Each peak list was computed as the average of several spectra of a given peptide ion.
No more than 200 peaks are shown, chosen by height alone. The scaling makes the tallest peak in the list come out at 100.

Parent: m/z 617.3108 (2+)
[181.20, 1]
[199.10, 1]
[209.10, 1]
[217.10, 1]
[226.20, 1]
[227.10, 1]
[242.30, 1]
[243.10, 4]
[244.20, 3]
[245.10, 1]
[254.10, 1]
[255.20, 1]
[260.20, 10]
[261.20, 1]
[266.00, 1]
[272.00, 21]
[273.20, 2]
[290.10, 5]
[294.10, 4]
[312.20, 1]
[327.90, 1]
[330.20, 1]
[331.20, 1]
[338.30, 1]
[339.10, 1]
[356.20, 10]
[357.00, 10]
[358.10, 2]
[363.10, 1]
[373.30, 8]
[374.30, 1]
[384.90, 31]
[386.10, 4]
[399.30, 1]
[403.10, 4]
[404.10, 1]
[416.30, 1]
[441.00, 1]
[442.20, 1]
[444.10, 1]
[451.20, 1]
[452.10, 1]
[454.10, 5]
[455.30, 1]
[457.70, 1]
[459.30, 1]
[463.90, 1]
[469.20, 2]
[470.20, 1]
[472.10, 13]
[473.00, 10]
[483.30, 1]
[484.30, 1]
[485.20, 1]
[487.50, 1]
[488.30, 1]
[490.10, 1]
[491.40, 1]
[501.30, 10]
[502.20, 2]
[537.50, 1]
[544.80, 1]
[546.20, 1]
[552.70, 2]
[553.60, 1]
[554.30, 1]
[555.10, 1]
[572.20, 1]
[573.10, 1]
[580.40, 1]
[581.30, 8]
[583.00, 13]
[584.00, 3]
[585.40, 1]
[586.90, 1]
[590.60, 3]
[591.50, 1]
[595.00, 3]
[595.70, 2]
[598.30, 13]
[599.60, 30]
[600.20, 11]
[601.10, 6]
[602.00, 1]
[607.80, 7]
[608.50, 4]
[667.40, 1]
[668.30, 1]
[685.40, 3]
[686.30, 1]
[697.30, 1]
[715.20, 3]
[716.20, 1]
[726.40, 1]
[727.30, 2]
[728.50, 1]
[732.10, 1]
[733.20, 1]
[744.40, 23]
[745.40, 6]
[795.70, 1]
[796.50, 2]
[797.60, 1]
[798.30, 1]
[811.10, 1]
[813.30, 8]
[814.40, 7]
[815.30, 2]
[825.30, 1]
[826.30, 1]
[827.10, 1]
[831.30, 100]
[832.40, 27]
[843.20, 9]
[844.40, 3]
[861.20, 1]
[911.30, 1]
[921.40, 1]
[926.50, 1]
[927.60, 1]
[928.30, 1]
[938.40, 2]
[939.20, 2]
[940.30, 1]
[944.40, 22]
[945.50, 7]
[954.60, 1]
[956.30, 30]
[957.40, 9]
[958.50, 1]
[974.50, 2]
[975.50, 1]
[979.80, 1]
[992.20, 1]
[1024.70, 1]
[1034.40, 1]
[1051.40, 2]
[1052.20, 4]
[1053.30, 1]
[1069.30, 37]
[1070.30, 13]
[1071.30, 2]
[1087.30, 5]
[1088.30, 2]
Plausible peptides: {"EC[+57.0215]ISENQILK": 0.99}
Mods: carbamidomethylation on C2; Order not fixed by the main ion series: E5-N6, L9-K10
Labelled peaks:
831.30	y7+
956.30	b8-H2O+
832.40	y7+ isotope
744.40	y6+
944.40	y8+
272.00	b2-H2O+
472.10	b4-H2O+
598.30	y5-NH3+
356.20	y3-NH3+
260.20	y2+
501.30	y4+
373.30	y3+
945.50	y8+ isotope
745.40	y6+ isotope
290.10	b2+
403.10	b3+
243.10	y2-NH3+
715.20	b6-H2O+
552.70	y9++
974.50	b8+
502.20	y4+ isotope
374.30	y3+ isotope
975.50	b8+ isotope
404.10	b3+ isotope

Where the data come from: Species sampled: Escherichia coli. Precursor fragmentation: CID. Fragments were measured at unit resolution, so match them within 0.5 m/z.